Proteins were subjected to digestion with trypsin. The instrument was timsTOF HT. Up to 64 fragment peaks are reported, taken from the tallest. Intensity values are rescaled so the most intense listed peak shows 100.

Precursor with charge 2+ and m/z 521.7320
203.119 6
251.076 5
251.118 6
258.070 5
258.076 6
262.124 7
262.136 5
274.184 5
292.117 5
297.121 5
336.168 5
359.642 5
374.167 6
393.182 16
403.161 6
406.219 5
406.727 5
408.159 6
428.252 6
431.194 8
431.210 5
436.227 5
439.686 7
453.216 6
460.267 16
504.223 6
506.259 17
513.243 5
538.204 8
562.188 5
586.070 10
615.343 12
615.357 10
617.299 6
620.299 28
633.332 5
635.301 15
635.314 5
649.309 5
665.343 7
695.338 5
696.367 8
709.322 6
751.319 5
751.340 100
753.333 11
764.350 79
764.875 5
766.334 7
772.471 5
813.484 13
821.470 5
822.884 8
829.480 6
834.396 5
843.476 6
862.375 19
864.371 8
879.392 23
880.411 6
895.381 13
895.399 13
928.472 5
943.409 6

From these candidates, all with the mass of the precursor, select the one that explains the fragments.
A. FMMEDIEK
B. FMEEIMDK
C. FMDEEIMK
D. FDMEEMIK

(B)
Matched b and y ions per candidate: 2 for A, 7 for B, 2 for C and 1 for D.

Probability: 0.99
Interpreted peaks:
mz,ion
262.136,y2
393.182,y3
506.259,y4
635.301,y5
764.350,y6
895.381,y7
408.159,b3
617.299,y5-H2O
374.167,y6-NH3(2+)
439.686,y7-NH3(2+)
251.118,a2